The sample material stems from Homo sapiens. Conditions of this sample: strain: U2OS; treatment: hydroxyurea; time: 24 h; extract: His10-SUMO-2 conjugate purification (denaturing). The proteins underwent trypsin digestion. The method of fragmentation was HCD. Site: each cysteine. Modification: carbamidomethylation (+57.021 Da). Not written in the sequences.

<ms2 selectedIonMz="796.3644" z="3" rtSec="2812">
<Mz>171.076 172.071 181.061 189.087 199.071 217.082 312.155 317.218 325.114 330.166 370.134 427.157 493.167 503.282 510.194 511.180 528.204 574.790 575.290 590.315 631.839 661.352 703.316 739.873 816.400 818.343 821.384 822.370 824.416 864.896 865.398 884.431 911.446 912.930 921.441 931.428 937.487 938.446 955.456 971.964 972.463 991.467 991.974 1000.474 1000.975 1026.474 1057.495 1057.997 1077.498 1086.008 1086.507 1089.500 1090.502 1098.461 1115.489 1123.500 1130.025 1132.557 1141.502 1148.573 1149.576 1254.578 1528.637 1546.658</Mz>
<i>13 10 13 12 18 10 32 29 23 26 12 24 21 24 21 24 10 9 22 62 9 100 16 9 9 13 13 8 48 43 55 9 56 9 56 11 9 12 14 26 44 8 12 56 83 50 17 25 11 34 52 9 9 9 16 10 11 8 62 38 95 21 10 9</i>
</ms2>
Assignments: y(3) (317.218), y(5) (503.282), y(6) (590.315), y(7) (661.352), y(8) (824.416), y(9) (911.446), y(10) (1026.474), y(11) (1141.502), y(12) (1254.578), y(15)++ (821.384), y(16)++ (864.896), y(17)++ (921.441), y(18)++ (971.964), y(19)++ (1000.474), y(20)++ (1057.495), y(21)++ (1086.008), b(2) (217.082), y(11)-H2O (1123.500), y(17)-NH3++ (912.930), y(19)-H2O++ (991.467), y(21)-NH3++ (1077.498), b(2)-H2O (199.071), b(4)-H2O (370.134), b(5)-H2O (427.157), b(6)-H2O (528.204), b(9)-H2O (884.431), b(10)-H2O (955.456), b(11)-H2O (1115.489), b(15)-NH3 (1546.658), a(2) (189.087), int GN (172.071), y(16)++ 13C (865.398), y(18)++ 13C (972.463), y(19)-H2O++ 13C (991.974), y(19)++ 13C (1000.975), y(20)++ 13C (1057.997), y(21)++ 13C (1086.507)
Best hit: ESGNGTLSRACLDDSYASGEGLK
Posterior probability: 99%
Calculated monoisotopic mass: 2386.0707 Da
Cleavages seen: 16 of 22
Source protein: IQ motif and SEC7 domain-containing protein 1 (IQSEC1, Q6DN90)
Organism: Homo sapiens